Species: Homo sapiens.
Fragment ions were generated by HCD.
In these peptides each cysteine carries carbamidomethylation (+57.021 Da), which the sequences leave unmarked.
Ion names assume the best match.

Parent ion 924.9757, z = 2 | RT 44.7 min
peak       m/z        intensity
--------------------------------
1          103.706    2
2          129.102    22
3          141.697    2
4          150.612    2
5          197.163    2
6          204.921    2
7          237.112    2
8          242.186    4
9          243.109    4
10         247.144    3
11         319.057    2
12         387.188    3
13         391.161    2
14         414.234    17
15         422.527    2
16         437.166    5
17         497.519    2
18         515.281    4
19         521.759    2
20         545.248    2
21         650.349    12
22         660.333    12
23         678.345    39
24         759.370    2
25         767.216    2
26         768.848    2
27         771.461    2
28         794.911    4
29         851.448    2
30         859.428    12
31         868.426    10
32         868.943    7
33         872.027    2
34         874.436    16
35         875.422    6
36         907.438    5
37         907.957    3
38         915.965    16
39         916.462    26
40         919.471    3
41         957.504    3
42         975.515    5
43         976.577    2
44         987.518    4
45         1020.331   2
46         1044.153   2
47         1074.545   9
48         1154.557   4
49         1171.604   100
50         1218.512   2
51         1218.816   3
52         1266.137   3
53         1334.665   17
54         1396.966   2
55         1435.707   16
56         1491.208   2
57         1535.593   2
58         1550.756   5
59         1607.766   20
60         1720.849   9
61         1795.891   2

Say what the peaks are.
b2+ 242.186 | internal LGDT 387.188 | b4+ 414.234 | internal GDTY 437.166 | b5+ 515.281 | a6+ 650.349 | b6-H2O+ 660.333 | b6+ 678.345 | b15++ 794.911 | b16++ 859.428 | y8+ 874.436 | parent-H2O++ 915.965 | parent-NH3++ 916.462 | b9-H2O+ 957.504 | b9+ 975.515 | y9+ 987.518 | y10+ 1074.545 | y11+ 1171.604 | y12+ 1334.665 | y13+ 1435.707 | y14+ 1550.756 | y15+ 1607.766 | y16+ 1720.849

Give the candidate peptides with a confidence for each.
KLGDTYPSISNARNAEL (confidence 99%)

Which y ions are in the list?
y8, y9, y10, y11, y12, y13, y14, y15 and y16.

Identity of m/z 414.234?
The ion b4+ accounts for m/z 414.234: the first 4 residues (KLGD), charge 1+.